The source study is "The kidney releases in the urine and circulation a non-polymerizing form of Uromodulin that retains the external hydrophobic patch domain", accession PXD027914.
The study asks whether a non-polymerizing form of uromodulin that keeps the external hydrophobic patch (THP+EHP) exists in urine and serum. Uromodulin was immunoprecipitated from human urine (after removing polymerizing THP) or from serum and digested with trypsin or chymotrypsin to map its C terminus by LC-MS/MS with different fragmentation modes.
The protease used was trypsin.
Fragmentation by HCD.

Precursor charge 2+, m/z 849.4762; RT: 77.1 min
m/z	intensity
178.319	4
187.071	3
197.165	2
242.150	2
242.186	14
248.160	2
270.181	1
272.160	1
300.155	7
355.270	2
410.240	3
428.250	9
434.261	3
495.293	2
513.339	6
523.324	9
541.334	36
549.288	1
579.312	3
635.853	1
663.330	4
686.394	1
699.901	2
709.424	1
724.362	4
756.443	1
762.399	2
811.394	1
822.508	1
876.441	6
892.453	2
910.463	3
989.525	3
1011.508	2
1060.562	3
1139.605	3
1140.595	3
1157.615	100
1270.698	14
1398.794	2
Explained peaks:
- 187.071: b2
- 242.186: internal LK
- 248.160: y2
- 272.160: a3
- 300.155: b3
- 355.270: internal LKI
- 410.240: b4-H2O
- 428.250: b4
- 434.261: y4
- 495.293: internal PAINV
- 513.339: a5
- 523.324: b5-H2O
- 541.334: b5
- 549.288: y5
- 579.312: y11++
- 635.853: y12++
- 663.330: y6
- 699.901: y13++
- 709.424: b7
- 756.443: y14++
- 762.399: y7
- 822.508: b8
- 876.441: y8
- 989.525: y9
- 1060.562: y10
- 1139.605: y11-H2O
- 1140.595: y11-NH3
- 1157.615: y11
- 1270.698: y12
- 1398.794: y13
Interpretation: GELKIPAINVNDSVTK - 0.99
Chemical formula: C74H128N20O25
Precursor mass error: +1.1 ppm
Neutral mass: 1696.938 Da
Order not fixed by the main ion series: G1-E2, S13-V14, T15-K16